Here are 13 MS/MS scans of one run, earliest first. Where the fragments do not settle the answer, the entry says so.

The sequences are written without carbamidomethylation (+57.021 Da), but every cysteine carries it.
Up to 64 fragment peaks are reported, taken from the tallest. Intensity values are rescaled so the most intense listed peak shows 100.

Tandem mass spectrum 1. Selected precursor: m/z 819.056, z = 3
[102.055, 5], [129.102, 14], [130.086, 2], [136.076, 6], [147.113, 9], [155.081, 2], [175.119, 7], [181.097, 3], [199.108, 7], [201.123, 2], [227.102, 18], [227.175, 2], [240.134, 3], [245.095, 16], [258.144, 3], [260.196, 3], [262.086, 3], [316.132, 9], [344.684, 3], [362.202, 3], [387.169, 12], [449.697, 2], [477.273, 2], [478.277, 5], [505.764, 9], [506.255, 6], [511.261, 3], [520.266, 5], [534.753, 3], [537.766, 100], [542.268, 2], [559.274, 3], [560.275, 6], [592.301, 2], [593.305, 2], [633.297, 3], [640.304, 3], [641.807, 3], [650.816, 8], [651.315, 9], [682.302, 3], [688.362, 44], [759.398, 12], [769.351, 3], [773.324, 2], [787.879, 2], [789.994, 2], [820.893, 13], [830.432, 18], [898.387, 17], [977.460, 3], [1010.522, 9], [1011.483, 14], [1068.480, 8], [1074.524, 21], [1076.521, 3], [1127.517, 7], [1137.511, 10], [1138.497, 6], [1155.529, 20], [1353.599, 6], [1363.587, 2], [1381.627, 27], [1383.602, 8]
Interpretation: ARGPEEEEIGSPEPM(ox)AAPASASQK
Certainty: 99%
PTMs: oxidation on M15
Taxon: Homo sapiens
Residues whose order the peaks leave open: A1-E5, P12-E13, P18-A19, S20-A21, S22-Q23
Annotated peaks: immonium E = 102.055, y1-H2O = 129.102, y1-NH3 = 130.086, y1 = 147.113, GP internal = 155.081, PE-CO internal = 199.108, PE internal = 227.102, AAP internal = 240.134, PM(ox) internal = 245.095, y2-NH3 = 258.144, PM(ox)A internal = 316.132, y7 2+ = 344.684, y3 = 362.202, PM(ox)AA internal = 387.169, b8 2+ = 449.697, y11-CH4SO 2+ = 505.764, b5 = 511.261, y5 = 520.266, b10 2+ = 534.753, y11 2+ = 537.766, b6 = 640.304, y13-H2O 2+ = 641.807, y13 2+ = 650.816, y13 2+ iso1 = 651.315, b13-H2O 2+ = 682.302, y7 = 688.362, y8 = 759.398, b7 = 769.351, y9 = 830.432, b8 = 898.387, y10 = 977.460, y11-CH4SO = 1010.522, b9 = 1011.483, b10 = 1068.480, y11 = 1074.524, b11-H2O = 1137.511, b11-NH3 = 1138.497, b11 = 1155.529, b13-H2O = 1363.587, b13 = 1381.627

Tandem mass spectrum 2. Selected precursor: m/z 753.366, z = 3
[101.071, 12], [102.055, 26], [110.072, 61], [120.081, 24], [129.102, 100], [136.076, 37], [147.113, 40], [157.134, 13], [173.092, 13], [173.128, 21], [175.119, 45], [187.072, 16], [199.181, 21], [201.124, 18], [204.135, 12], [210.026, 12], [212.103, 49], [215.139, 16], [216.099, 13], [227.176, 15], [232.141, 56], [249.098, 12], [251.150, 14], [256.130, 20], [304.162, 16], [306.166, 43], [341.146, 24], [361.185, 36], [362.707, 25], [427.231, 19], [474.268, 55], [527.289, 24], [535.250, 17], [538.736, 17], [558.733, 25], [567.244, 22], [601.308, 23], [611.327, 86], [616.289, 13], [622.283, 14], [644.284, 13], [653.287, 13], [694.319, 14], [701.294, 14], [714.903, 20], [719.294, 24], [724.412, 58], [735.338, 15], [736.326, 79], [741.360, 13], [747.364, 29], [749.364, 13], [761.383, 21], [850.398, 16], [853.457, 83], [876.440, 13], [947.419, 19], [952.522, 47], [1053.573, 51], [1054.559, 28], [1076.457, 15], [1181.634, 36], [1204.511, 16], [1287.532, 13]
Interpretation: KGEGYSNPNEGATVEIHLEGR selected as M+1
Certainty: 90%
PTMs: none
Taxon: Homo sapiens
Residues whose order the peaks leave open: K1-Y5, P8-N9
Annotated peaks: immonium E = 102.055, immonium H = 110.072, immonium Y = 136.076, AT internal = 173.092, TV-CO internal = 173.128, y1 = 175.119, GE internal = 187.072, TV internal = 201.124, NP internal = 212.103, y2 = 232.141, IH internal = 251.150, y5 2+ = 306.166, PNE internal = 341.146, y3 = 361.185, y6 2+ = 362.707, y7 2+ = 427.231, y4 = 474.268, y9 2+ = 527.289, b5 = 535.250, b10 2+ = 538.736, b11-NH3 2+ = 558.733, b11 2+ = 567.244, y5 = 611.327, b6 = 622.283, b13-H2O 2+ = 644.284, b13 2+ = 653.287, b14-NH3 2+ = 694.319, b7-NH3 = 719.294, y6 = 724.412, b7 = 736.326, prec-NH3 3+ = 747.364, y14 2+ = 761.383, y7 = 853.457, b9 = 947.419, y8 = 952.522, y9 = 1053.573, b10 = 1076.457, y11 = 1181.634, b12 = 1204.511

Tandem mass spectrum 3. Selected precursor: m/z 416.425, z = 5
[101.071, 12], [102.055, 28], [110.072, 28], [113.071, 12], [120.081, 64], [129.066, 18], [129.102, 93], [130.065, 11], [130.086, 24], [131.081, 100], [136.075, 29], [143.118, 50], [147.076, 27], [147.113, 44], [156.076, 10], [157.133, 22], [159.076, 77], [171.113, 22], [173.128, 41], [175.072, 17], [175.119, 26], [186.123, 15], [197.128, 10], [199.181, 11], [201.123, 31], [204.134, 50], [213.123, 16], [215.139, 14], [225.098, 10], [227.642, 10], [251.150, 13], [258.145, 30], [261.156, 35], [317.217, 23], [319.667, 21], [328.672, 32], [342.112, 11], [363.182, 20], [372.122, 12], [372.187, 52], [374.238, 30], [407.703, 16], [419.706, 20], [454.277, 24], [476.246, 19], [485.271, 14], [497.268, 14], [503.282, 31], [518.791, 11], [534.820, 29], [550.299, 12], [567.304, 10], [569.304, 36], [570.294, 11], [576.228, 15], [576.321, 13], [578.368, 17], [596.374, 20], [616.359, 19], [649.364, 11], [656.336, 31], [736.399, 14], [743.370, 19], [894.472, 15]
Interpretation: SAVADKHELLSLASSN(deam)HLGK
Certainty: 99%
PTMs: deamidation on N16
Taxon: Homo sapiens
Residues whose order the peaks leave open: S1-A2, A4-E8, L10-L12
Annotated peaks: immonium E = 102.055, immonium H = 110.072, y1-H2O = 129.102, y1-NH3 = 130.086, a2 = 131.081, AV-CO internal = 143.118, SS-CO internal = 147.076, y1 = 147.113, b2 = 159.076, AV internal = 171.113, LS-CO internal = 173.128, SS internal = 175.072, y2-H2O = 186.123, LS internal = 201.123, y2 = 204.134, y4 2+ = 227.642, HL internal = 251.150, b3 = 258.145, y3 = 317.217, y6-H2O 2+ = 319.667, y6 2+ = 328.672, y7-H2O 2+ = 363.182, y7 2+ = 372.187, y8 2+ = 407.703, b8 2+ = 419.706, y4 = 454.277, b9 2+ = 476.246, b11-H2O 2+ = 567.304, y5 = 569.304, y6 = 656.336, y7 = 743.370

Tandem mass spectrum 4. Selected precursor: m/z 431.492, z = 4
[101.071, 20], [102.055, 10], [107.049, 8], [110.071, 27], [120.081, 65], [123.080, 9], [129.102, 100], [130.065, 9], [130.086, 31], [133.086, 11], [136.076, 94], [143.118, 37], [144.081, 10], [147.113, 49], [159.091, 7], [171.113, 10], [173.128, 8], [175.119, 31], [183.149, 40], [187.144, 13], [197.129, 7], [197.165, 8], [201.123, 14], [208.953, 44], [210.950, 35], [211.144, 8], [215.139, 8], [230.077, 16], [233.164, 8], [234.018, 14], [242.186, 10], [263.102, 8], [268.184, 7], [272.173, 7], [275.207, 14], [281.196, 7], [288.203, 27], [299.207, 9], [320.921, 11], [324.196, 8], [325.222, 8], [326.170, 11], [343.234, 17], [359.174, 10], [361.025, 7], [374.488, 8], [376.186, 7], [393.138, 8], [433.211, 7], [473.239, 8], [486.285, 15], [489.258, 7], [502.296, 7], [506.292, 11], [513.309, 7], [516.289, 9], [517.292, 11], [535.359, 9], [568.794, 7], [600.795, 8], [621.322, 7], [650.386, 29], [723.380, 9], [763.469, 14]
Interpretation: KTLYN(deam)NQPIDFLKK
Certainty: 80%
Also possible: KTLYNN(deam)QPIDFLKK (prob. 15%)
The site of the modification is ambiguous.
Taxon: Homo sapiens
Annotated peaks, assuming the first: immonium Q = 101.071, immonium F = 120.081, y1-H2O = 129.102, y1-NH3 = 130.086, immonium Y = 136.076, y1 = 147.113, y4 2+ = 268.184, y2 = 275.207, b3-H2O = 325.222, PID internal = 326.170, b3 = 343.234, IDF internal = 376.186, YN(deam)N internal = 393.138, PIDF internal = 473.239, y8-NH3 2+ = 486.285, b4 = 506.292, y4 = 535.359, b5 = 621.322, y5 = 650.386, y6 = 763.469

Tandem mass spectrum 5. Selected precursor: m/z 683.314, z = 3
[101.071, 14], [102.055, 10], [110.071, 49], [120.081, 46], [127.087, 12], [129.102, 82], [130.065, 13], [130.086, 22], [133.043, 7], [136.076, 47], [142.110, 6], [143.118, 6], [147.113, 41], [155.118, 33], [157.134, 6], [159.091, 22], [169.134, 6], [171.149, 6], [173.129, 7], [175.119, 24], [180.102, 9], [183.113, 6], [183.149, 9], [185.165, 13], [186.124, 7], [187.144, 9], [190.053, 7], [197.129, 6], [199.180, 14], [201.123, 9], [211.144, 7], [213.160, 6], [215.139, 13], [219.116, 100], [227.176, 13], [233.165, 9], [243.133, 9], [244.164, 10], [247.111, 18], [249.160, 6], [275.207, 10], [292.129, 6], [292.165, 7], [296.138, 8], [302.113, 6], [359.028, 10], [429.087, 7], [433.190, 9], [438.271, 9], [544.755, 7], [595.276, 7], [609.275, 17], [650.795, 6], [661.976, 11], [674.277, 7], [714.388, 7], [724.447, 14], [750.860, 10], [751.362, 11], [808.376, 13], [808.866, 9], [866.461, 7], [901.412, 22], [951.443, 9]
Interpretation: M(ox)VWDSQASEHFFEYKK
Certainty: 90%
PTMs: oxidation on M1
Taxon: Homo sapiens
Residues whose order the peaks leave open: M1-V2, S5-F11, F12-E13
Annotated peaks: immonium Q = 101.071, immonium E = 102.055, immonium H = 110.071, immonium F = 120.081, y1-H2O = 129.102, y1-NH3 = 130.086, immonium Y = 136.076, y1 = 147.113, immonium W = 159.091, b2-CH4SO = 183.113, a2 = 219.116, b2 = 247.111, y2 = 275.207, YK internal = 292.165, WD internal = 302.113, b3 = 433.190, y3 = 438.271, prec-CH4SO 3+ = 661.976, y5 = 714.388, y12 2+ = 750.860, y12 2+ iso1 = 751.362, y13 2+ = 808.376, y14 2+ = 901.412

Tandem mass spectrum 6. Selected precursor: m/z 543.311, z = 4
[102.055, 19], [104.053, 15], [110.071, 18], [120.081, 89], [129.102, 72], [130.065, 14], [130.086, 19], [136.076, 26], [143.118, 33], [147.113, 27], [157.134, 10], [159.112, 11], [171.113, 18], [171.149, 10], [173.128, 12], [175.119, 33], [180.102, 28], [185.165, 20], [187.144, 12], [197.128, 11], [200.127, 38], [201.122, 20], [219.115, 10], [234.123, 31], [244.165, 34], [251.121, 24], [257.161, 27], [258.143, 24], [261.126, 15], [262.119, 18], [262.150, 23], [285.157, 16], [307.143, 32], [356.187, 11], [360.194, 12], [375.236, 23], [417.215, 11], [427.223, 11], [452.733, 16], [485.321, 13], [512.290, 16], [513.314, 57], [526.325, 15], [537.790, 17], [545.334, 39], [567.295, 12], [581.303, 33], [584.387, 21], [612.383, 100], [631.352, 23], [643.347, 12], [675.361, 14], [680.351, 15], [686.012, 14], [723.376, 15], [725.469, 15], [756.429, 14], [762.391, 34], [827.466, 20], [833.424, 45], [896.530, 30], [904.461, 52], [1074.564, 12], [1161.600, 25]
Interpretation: GRTVVVLGGGISGLAASYHLSR
Certainty: 99%
PTMs: none
Taxon: Homo sapiens
Residues whose order the peaks leave open: G1-V5, G13-L14
Annotated peaks: immonium H = 110.071, immonium Y = 136.076, LG-CO internal = 143.118, LG internal = 171.113, TV-CO internal = 173.128, y1 = 175.119, TV internal = 201.122, b5 2+ = 257.161, GIS internal = 258.143, y2 = 262.150, LGGG internal = 285.157, y3 = 375.236, y7 2+ = 417.215, y8 2+ = 452.733, a5 = 485.321, y4 = 512.290, b5 = 513.314, y10 2+ = 537.790, y11 2+ = 581.303, a6 = 584.387, b6 = 612.383, y5 = 675.361, y15 2+ = 723.376, b7 = 725.469, y6 = 762.391, y7 = 833.424, b10 = 896.530, y8 = 904.461, y10 = 1074.564, y11 = 1161.600

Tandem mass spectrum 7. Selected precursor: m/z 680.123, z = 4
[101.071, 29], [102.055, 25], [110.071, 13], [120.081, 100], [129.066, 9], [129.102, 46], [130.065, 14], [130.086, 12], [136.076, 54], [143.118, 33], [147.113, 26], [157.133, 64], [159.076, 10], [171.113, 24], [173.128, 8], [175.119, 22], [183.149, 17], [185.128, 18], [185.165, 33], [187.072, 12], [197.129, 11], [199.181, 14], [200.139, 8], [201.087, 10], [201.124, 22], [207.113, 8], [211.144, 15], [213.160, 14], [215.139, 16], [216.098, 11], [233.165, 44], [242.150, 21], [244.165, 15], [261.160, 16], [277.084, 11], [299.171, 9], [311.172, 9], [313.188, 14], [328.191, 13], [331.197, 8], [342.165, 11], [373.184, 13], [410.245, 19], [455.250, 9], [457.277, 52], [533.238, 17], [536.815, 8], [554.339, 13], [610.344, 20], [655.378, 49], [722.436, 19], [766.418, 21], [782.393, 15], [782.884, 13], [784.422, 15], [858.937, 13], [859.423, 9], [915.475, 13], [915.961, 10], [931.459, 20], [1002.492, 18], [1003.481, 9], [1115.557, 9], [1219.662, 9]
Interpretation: GLQVRPAPLSAELQAALAM(ox)EPTPGGVK
Certainty: 99%
PTMs: oxidation on M19
Taxon: Homo sapiens
Residues whose order the peaks leave open: G1-L2, V4-R5, P6-A7, L9-E12, L13-L17, P21-T22, P23-V26
Annotated peaks: immonium Q = 101.071, immonium E = 102.055, y1-H2O = 129.102, y1-NH3 = 130.086, a2 = 143.118, y1 = 147.113, b2 = 171.113, b3 = 299.171, PGGV internal = 311.172, LQA internal = 313.188, y7 2+ = 328.191, b8 2+ = 410.245, y5 = 457.277, b11-H2O 2+ = 536.815, b5 = 554.339, b12 2+ = 610.344, y7 = 655.378, b7 = 722.436, y8 = 784.422, y9 = 931.459, y10 = 1002.492, b12 = 1219.662

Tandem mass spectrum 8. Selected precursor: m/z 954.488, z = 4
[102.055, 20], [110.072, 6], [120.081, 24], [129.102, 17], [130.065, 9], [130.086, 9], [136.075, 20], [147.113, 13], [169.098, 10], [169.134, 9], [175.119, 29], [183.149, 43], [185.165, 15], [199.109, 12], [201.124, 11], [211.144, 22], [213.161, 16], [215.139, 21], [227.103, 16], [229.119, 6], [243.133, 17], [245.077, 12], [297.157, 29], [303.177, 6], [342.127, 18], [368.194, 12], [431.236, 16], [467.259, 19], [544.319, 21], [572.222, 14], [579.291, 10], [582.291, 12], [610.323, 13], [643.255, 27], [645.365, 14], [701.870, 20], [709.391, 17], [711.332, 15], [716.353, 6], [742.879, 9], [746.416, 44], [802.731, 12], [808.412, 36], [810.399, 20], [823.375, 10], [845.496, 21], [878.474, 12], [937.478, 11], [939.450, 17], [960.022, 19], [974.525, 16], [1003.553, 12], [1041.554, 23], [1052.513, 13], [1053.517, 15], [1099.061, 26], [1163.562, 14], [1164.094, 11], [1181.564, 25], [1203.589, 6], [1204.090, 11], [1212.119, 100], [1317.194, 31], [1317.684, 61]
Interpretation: IEPAQAVDEVEPLPEDYYTRPVNLTEVTTLQQR selected as M+1
Certainty: 90%
PTMs: none
Taxon: Homo sapiens
Residues whose order the peaks leave open: I1-E2, P3-A6, D8-V10, P12-L13, P14-E15, T19-T25
Annotated peaks: immonium E = 102.055, immonium Y = 136.075, PA internal = 169.098, y1 = 175.119, PL-CO internal = 183.149, EP-CO internal = 199.109, VT internal = 201.124, PL internal = 211.144, a2 = 215.139, EP internal = 227.103, EV internal = 229.119, b2 = 243.133, DE internal = 245.077, PAQ internal = 297.157, y2 = 303.177, PED internal = 342.127, PAQA internal = 368.194, y3 = 431.236, PAQAV internal = 467.259, y4 = 544.319, PAQAVD internal = 582.291, b6 = 610.323, y5 = 645.365, b7 = 709.391, y6 = 746.416, y20 3+ = 808.412, y7 = 845.496, y15 2+ = 878.474, y16 2+ = 960.022, y8 = 974.525, y17 2+ = 1041.554, b10 = 1052.513, b10 iso1 = 1053.517, y18 2+ = 1099.061, b11-H2O = 1163.562, b11 = 1181.564, y20-NH3 2+ = 1203.589, y20-NH3 2+ iso1 = 1204.090, y20 2+ = 1212.119, y22 2+ = 1317.194

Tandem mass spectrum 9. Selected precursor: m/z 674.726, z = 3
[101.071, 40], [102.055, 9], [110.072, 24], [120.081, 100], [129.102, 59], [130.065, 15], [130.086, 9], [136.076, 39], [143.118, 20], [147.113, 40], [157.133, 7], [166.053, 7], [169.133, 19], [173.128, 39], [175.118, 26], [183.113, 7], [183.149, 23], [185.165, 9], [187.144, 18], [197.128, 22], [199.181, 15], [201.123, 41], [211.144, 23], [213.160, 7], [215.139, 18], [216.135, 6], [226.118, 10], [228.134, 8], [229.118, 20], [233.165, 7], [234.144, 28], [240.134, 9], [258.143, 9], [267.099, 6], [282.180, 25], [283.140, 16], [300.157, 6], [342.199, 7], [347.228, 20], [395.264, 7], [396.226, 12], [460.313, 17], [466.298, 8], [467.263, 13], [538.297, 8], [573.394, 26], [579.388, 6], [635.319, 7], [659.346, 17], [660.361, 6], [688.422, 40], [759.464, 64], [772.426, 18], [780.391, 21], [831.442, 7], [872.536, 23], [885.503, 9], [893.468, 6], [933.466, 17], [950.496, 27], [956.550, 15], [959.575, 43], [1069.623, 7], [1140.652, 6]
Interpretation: GPQLAAQNLGISLAN(deam)LLLSK
Certainty: 99%
PTMs: deamidation on N15
Taxon: Homo sapiens
Residues whose order the peaks leave open: G1-Q3, Q7-N8
Annotated peaks: immonium Q = 101.071, y1-H2O = 129.102, y1-NH3 = 130.086, y1 = 147.113, y2-H2O = 216.135, y2 = 234.144, GIS-H2O internal = 240.134, GIS internal = 258.143, b3 = 283.140, LAN(deam) internal = 300.157, N(deam)LL internal = 342.199, y3 = 347.228, b4 = 396.226, y4 = 460.313, b5 = 467.263, b6 = 538.297, y5 = 573.394, y6 = 688.422, y7 = 759.464, b8 = 780.391, y8 = 872.536, b9 = 893.468, b10-NH3 = 933.466, b10 = 950.496, y9 = 959.575

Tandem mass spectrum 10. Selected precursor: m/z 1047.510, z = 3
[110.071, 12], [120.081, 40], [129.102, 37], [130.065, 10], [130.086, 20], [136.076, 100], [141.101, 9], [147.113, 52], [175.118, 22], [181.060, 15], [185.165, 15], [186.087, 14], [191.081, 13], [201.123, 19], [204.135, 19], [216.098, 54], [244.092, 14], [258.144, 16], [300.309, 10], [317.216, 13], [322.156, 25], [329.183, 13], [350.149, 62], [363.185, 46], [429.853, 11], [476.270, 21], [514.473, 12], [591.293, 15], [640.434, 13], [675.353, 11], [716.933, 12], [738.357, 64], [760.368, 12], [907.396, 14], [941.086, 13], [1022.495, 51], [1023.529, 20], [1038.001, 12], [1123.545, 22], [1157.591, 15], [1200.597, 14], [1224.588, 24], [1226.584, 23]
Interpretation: YWVNTLSSSSLLTNADYTTGQVFDLSEK selected as M+1
Certainty: 75%
Also possible: YWVN(deam)TLSSSSLLTNADYTTGQVFDLSEK (prob. 10%)
Deamidation and a 13C precursor both add about 1 Da.
Taxon: Homo sapiens
Annotated peaks, assuming the first: immonium F = 120.081, y1-H2O = 129.102, y2-NH3 2+ = 130.065, y1-NH3 = 130.086, immonium Y = 136.076, y1 = 147.113, NA internal = 186.087, LS internal = 201.123, NT internal = 216.098, y2-H2O = 258.144, a2 = 322.156, b2 = 350.149, y3 = 363.185, y4 = 476.270, y5 = 591.293, y6 = 738.357, b6-NH3 = 760.368, y9 = 1022.495, y10 = 1123.545, y11 = 1224.588

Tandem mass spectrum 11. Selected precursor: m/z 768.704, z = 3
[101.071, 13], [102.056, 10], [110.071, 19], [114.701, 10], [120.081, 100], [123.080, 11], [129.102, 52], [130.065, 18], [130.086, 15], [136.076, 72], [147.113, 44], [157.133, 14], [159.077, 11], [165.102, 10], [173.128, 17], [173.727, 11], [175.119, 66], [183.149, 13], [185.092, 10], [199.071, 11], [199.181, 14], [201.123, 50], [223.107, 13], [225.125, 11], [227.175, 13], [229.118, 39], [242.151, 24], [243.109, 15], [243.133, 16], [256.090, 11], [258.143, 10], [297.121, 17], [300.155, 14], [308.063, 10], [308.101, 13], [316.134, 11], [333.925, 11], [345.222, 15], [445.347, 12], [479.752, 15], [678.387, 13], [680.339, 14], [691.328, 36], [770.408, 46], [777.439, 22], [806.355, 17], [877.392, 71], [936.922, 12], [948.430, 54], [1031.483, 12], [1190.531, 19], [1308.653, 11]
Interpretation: ESLN(deam)ASIVDAINQAADCWGIR
Certainty: 85%
PTMs: deamidation on N4
Taxon: Homo sapiens
Residues whose order the peaks leave open: E1-I11, N12-Q13, C17-W18, G19-I20
Annotated peaks: immonium Q = 101.071, a1 = 102.056, y1 = 175.119, b2-H2O = 199.071, LN(deam)A internal = 300.155, y3 = 345.222, y5 = 691.328, y6 = 806.355, y7 = 877.392, y8 = 948.430, y10 = 1190.531

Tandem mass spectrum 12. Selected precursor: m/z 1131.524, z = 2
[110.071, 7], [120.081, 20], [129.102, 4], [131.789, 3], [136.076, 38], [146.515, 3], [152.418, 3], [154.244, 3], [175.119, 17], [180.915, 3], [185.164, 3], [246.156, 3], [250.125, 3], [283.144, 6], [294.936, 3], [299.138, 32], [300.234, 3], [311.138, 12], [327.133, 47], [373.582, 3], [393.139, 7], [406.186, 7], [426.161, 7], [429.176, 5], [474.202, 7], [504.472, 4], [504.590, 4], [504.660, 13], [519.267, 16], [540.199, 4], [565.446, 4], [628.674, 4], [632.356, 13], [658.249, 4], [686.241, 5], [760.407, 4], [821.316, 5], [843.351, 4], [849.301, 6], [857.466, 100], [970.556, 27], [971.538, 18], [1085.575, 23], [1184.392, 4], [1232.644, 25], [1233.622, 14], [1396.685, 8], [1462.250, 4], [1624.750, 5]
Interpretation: YYFYDNYFDLPGALLCAR selected as M+1
Certainty: 90%
PTMs: only the fixed ones
Taxon: Homo sapiens
Residues whose order the peaks leave open: Y4-Y7, G12-A13
Annotated peaks: immonium F = 120.081, immonium Y = 136.076, y1 = 175.119, y2 = 246.156, YF-CO internal = 283.144, a2 = 299.138, YF internal = 311.138, b2 = 327.133, YDN internal = 393.139, y3 = 406.186, b3 = 474.202, y4 = 519.267, y5 = 632.356, y7 = 760.407, b6-NH3 = 849.301, y8 = 857.466, y9 = 970.556, y10 = 1085.575, y11 = 1232.644

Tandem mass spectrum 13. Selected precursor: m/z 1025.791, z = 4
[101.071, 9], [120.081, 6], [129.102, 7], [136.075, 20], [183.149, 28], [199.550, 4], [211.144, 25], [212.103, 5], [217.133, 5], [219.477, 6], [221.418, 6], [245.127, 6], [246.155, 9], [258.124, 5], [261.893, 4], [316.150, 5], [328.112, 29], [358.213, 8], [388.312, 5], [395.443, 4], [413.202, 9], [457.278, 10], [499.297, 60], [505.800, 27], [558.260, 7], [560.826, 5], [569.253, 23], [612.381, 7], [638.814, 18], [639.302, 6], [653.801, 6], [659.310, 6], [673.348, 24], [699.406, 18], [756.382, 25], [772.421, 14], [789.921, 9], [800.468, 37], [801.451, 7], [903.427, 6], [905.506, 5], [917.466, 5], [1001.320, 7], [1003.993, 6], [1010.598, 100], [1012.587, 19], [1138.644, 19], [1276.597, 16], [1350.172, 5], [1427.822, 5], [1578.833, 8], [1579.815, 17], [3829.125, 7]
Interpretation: AWQTATTTLNASNLIYPIFVTDVPDDIQPITSLPGVAR selected as M+1
Certainty: 50%
Also possible: AWQTATTTLNASN(deam)LIYPIFVTDVPDDIQPITSLPGVAR (prob. 20%); AWQTATTTLN(deam)ASNLIYPIFVTDVPDDIQPITSLPGVAR (prob. 20%)
Taxon: Homo sapiens
Annotated peaks, assuming the first: immonium Q = 101.071, immonium F = 120.081, immonium Y = 136.075, PI-CO internal = 183.149, PI internal = 211.144, y2 = 246.155, b2 = 258.124, VTD internal = 316.150, PDD internal = 328.112, PIF internal = 358.213, TDVP internal = 413.202, y9 2+ = 457.278, y5 = 499.297, y10 2+ = 505.800, b5 = 558.260, y11-H2O 2+ = 560.826, PDDIQ internal = 569.253, y6 = 612.381, b6 = 659.310, PIFVTD internal = 673.348, y7 = 699.406, y15 2+ = 789.921, y8 = 800.468, y10 = 1010.598, y11 = 1138.644, y15 = 1578.833

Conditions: Derived from Homo sapiens. The sample: strain: primary erythroid progenitor (CFU-E) cells; material: whole cell lysate; clinical group: healthy donor; treatment: unstimulated, growth factor deprived; method: label-free LC-MS/MS, Q Exactive. Protein digestion was performed with trypsin. Precursor fragmentation: HCD.